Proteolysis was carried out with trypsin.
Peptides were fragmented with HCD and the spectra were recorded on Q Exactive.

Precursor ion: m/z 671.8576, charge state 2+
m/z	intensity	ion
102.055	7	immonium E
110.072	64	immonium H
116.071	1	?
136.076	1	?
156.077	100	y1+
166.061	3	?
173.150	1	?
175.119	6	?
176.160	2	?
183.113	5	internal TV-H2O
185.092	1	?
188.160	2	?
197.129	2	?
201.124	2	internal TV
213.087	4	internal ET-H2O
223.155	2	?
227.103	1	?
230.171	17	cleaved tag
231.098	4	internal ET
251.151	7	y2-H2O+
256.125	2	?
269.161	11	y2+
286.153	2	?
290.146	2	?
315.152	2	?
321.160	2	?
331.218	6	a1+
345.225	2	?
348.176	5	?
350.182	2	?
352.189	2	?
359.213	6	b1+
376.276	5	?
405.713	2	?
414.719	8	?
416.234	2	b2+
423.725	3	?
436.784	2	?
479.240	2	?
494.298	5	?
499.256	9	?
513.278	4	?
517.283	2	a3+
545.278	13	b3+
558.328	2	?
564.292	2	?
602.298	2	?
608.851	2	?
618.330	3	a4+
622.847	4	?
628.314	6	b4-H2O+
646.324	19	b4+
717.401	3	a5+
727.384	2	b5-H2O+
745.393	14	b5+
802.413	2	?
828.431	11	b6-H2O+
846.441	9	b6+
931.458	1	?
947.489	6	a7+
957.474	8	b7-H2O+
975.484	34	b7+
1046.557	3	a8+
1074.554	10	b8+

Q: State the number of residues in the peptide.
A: Peptide length = 10 residues.

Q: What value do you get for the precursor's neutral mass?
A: It comes to 1341.701 Da, via (m/z − 1.00728) × 2.

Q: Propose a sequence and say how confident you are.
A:
1) (+229.16)-EGETVTEVIH 99%